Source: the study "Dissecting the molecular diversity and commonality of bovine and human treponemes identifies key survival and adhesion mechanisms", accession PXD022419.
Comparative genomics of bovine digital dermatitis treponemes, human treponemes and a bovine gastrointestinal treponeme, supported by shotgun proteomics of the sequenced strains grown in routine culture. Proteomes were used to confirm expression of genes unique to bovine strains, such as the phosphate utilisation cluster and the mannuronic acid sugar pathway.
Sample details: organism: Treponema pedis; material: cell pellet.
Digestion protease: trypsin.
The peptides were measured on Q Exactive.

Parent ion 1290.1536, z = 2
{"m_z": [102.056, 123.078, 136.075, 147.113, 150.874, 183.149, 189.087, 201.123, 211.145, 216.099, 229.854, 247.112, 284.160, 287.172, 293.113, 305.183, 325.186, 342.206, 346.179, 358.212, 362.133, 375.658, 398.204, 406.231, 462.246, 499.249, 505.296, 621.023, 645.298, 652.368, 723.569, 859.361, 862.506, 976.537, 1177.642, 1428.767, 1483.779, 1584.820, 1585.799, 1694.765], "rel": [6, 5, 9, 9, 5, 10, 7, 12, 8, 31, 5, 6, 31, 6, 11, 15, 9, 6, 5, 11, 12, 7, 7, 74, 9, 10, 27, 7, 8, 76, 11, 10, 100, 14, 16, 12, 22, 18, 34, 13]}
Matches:
1. TSLSQYESVTGSYSLNPIFVTGTK (0.90)
PTMs: none
Precursor error: +4.8 ppm
Share of listed intensity explained: 74%
Bond coverage: 10 of 23
Measured neutral mass: 2578.293 Da
Order not shown by the fragments: T1-S2, L3-V9, G11-L15, P17-I18, G22-T23
Fragment matches: y8 at 862.506; y6 at 652.368; y4 at 406.231; b3-18 at 284.160; internal SQ at 216.099; y5 at 505.296; y14 at 1483.779; y15 at 1584.820; y3 at 305.183; y9 at 976.537; internal SL at 201.123; internal YE at 293.113; internal PIF at 358.212; b5-18 at 499.249; internal PI-28 at 183.149; internal LNP at 325.186; y1 at 147.113; immonium Y at 136.075; internal PI at 211.145; b2 at 189.087; y3-18 at 287.172; immonium E at 102.056